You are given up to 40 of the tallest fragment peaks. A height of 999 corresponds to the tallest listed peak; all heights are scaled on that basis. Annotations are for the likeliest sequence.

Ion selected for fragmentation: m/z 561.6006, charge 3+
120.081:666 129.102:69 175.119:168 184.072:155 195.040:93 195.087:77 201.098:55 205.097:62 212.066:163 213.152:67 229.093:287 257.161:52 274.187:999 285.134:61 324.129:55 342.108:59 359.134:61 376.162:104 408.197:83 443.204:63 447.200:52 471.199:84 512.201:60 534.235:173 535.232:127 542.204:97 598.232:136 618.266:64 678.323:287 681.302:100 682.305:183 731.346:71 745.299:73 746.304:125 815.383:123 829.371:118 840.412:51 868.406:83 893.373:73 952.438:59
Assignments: 175.119 -> y1 +R | 274.187 -> y2 +V | 678.323 -> y6 | 815.383 -> y7 +H | 408.197 -> y7++ | 952.438 -> y8 +H | 205.097 -> b2 +FG | 471.199 -> b4 +EH | 618.266 -> b5 +F | 731.346 -> b6 +L | 868.406 -> b7 +H | 257.161 -> y2-NH3 | 443.204 -> a4 | 840.412 -> a7 | 195.087 -> int HG | 285.134 -> int HF | 324.129 -> int GEH | 120.081 -> imm F
Peptide candidates:
  FGEHFLHHGTMDVR | high, 99%
PTMs: none; Chemical formula: C75H107N23O20S; Precursor error: +1.0 ppm; Matched intensity: 56%

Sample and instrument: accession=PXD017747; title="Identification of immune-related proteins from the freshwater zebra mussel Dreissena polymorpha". Species sampled: Dreissena polymorpha. Proteins were digested with trypsin. The peptides were measured on Q Exactive HF.